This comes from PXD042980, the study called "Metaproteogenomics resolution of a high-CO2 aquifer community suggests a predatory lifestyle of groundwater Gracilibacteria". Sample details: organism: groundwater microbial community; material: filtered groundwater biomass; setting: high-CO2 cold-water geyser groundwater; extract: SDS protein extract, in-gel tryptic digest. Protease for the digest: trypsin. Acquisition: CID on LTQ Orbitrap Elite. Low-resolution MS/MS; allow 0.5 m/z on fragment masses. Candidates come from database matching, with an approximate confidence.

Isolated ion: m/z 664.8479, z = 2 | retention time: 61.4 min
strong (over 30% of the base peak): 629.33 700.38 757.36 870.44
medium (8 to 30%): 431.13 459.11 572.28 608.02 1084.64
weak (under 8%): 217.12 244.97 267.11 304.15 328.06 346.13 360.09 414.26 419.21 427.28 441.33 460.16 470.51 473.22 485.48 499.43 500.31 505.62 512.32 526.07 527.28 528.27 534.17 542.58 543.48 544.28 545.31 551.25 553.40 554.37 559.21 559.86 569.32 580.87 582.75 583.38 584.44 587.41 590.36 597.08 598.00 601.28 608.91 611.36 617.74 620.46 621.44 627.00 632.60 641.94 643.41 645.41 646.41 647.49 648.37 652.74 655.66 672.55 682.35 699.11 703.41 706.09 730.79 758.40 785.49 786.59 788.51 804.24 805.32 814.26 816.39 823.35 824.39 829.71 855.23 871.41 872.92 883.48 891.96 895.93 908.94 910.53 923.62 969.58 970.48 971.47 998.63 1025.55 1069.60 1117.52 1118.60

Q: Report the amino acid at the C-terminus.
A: R, that is, arginine.

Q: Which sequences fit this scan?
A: IMDVLGAPIDER [confident]

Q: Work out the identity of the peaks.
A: 757.36 y7, 629.33 y5 or b6, 700.38 y6, 870.44 y8, 572.28 b5, 459.11 b4, 608.02 y11²⁺, 1084.64 y10, 431.13 a4, 544.28 a5, 441.33 b4-H2O, 360.09 b3, 969.58 y9, 304.15 y2, 1025.55 b10, 217.12 a2, 758.40 y7 13C, 554.37 b5-H2O, 910.53 b9, 871.41 y8 13C, 460.16 b4 13C

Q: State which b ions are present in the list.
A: b3, b4, b5, b9 and b10.

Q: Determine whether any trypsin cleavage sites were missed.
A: None.